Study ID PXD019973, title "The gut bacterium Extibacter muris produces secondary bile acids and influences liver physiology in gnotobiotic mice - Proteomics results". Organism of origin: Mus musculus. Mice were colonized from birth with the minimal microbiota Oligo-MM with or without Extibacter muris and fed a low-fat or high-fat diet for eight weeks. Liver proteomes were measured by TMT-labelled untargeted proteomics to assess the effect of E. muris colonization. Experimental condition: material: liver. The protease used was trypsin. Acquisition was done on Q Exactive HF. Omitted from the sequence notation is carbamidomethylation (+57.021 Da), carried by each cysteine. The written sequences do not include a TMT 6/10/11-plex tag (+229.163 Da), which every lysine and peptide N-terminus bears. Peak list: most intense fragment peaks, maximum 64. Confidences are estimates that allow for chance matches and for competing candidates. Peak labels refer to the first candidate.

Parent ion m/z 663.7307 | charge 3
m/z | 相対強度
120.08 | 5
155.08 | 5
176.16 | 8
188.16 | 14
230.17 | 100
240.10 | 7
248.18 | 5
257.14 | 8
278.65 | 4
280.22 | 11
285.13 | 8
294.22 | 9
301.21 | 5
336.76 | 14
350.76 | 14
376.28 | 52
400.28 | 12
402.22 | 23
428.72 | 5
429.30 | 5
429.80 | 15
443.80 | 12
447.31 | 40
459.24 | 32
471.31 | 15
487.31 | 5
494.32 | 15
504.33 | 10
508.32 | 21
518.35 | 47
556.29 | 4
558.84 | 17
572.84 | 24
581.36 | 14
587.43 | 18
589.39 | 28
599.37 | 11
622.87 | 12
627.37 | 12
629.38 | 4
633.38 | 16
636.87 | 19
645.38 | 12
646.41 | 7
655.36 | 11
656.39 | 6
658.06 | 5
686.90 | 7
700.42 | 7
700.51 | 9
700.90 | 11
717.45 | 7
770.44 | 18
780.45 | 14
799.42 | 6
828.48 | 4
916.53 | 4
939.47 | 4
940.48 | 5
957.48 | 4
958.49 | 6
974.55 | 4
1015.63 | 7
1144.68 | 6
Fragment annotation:
m/z 230.17: whole tag
m/z 294.22: b1^2
m/z 350.76: b2^2
m/z 376.28: y1
m/z 429.30: y2-H2O
m/z 443.80: b3^2
m/z 447.31: y2
m/z 508.32: b4^2
m/z 518.35: y3
m/z 572.84: b5^2
m/z 587.43: b1
m/z 589.39: y4
m/z 636.87: b6^2
m/z 658.06: parent-NH3^3
m/z 700.42: y5-NH3
m/z 700.51: b2
m/z 700.90: b7^2
m/z 717.45: y5
m/z 828.48: y6-NH3
m/z 974.55: y7
m/z 1015.63: b4
m/z 1144.68: b5
Match: KLWEEQQAAAK - 0.99
PTMs: only the fixed ones
Theoretical neutral mass: 1988.1663 Da
Precursor error: +2.0 ppm
Intensity explained: 52%
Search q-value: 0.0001
Protein: Glucosidase 2 subunit beta (Prkcsh, O08795)
Residues: 196-206
Protein's organism: Mus musculus
Precursor neutral mass: 1988.170 Da
Residues whose order the peaks leave open: none
Likely co-fragmented peptide: AVAQGNLSSADVQAAK (3+, m/z 663.38): b2 400.28, b3 471.31, b4 599.37, y4 646.41, b5 656.39, b6 770.44